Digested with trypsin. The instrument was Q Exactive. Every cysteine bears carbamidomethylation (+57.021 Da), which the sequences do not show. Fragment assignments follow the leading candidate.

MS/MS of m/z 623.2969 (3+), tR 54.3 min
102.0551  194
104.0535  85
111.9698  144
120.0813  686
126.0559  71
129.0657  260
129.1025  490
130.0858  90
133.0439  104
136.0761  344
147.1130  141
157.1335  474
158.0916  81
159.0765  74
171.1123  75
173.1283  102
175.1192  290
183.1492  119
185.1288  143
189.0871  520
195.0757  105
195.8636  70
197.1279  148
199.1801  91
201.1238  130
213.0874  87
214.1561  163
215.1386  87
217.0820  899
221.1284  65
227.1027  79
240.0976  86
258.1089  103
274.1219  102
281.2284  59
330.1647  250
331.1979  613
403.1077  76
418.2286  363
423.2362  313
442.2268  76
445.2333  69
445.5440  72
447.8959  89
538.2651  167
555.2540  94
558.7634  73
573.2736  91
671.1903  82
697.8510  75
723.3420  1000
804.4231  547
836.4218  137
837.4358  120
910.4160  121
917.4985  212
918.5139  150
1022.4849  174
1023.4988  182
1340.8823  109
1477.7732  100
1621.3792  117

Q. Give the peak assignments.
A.
| m/z | ion |
|---|---|
| 175.1192 | y1 +R |
| 423.2362 | y3 +TF |
| 538.2651 | y4 +D |
| 723.3420 | y6 +GQ |
| 836.4218 | y7 +I |
| 1022.4849 | y9 +GE |
| 185.1288 | b2 +AI |
| 442.2268 | b4 +EQ |
| 573.2736 | b5 +M |
| 158.0916 | y1-17 |
| 555.2540 | b5-18 |
| 157.1335 | a2 |
| 102.0551 | immonium E |
| 104.0535 | immonium M |
| 120.0813 | immonium F |
| 133.0439 | immonium C(cam) |

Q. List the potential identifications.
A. AIEQMCIGEIGQDTFR
Estimated confidence: 0.99

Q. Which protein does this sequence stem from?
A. Heptaprenyl diphosphate synthase component II (TPE_1244, S6A8F5, Treponema pedis), residues 154 to 169.